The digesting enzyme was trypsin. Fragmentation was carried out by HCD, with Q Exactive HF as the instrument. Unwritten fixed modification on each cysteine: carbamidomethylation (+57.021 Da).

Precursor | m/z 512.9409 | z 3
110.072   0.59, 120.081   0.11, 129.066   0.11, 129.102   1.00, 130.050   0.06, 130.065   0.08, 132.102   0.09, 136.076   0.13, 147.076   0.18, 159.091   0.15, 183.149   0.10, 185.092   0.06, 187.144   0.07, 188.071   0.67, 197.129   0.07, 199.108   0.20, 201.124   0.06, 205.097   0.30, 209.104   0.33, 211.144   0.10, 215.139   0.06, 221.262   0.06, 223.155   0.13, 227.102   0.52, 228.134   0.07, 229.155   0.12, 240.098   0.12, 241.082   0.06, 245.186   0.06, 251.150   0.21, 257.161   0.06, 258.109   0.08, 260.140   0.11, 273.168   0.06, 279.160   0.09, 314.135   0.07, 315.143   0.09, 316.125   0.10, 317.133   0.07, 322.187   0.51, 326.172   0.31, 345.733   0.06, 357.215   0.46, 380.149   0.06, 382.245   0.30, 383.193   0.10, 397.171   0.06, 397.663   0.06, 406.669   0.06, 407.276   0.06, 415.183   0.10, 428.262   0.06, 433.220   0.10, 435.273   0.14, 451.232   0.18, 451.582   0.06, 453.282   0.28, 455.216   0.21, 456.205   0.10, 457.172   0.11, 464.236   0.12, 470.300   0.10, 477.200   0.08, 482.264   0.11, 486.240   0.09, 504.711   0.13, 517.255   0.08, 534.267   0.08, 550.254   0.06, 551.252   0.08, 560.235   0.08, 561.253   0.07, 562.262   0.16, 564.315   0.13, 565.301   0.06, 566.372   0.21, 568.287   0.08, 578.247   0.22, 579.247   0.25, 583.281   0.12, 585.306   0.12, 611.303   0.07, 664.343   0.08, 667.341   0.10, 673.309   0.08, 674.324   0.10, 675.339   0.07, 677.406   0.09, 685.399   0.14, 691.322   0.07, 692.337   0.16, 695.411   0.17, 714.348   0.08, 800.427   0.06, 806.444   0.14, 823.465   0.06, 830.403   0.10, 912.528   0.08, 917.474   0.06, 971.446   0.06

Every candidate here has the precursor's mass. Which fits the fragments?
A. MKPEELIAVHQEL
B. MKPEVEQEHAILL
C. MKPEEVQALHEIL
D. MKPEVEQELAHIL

MKPEVEQELAHIL, listed as D.

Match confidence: very high
Interpreted peaks: 132.102: y1, 245.186: y2, 382.245: y3, 453.282: y4, 566.372: y5, 695.411: y6, 823.465: y7, 260.140: b2, 486.240: b4, 585.306: b5, 714.348: b6, 971.446: b8, 435.273: y4-H2O, 677.406: y6-H2O, 806.444: y7-NH3, 568.287: b5-NH3, 110.072: Imm-H